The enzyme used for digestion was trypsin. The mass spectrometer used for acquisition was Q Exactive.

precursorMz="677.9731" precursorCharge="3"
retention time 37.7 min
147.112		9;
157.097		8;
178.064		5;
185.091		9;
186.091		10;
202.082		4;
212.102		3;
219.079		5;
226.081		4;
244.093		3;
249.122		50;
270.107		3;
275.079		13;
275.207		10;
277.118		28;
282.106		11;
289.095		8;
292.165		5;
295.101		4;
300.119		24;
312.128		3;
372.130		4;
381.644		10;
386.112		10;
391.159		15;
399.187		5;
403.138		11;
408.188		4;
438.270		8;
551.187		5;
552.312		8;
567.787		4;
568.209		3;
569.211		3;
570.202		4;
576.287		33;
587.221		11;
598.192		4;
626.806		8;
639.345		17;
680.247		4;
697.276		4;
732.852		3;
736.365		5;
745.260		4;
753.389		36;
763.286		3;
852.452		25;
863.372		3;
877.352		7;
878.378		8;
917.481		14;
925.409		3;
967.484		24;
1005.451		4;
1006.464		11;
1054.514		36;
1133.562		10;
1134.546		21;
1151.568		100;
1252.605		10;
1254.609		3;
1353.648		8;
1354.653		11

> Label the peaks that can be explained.
147.112 = y1 +K, 275.207 = y2 +K, 438.270 = y3 +Y, 552.312 = y4 +N, 639.345 = y5 +S, 753.389 = y6 +N, 852.452 = y7 +V, 967.484 = y8 +D, 1054.514 = y9 +S, 1151.568 = y10 +P, 576.287 = y10²⁺, 1252.605 = y11 +T, 626.806 = y11²⁺, 1353.648 = y12 +T, 277.118 = b2 +FE, 391.159 = b3 +N, 551.187 = b4 +C[Carbamidomethyl], 736.365 = y6-NH3, 1133.562 = y10-H2O, 1134.546 = y10-NH3, 732.852 = y13-NH3²⁺, 249.122 = a2, 157.097 = int PS-CO, 185.091 = int PS, 202.082 = int NS, 226.081 = int EN-H2O, 244.093 = int EN, 275.079 = int NC[Carbamidomethyl], 282.106 = int PSD-H2O, 289.095 = int C[Carbamidomethyl]Q, 292.165 = int YK, 300.119 = int PSD, 399.187 = int PSDV, 403.138 = int NC[Carbamidomethyl]Q, 1354.653 = y12 M+1

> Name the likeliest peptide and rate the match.
FENC[Carbamidomethyl]QTTPSDVNSNYKK
Est. probability: 0.99
Other candidates: nothing close

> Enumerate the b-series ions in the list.
b2, b3 and b4.

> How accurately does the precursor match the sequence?
Calculation gives m/z 677.9741, hence an error of -1.4 ppm.

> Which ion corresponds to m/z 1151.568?
The signal at m/z 1151.568 is annotated y10: the last 10 residues (PSDVNSNYKK), charge 1+.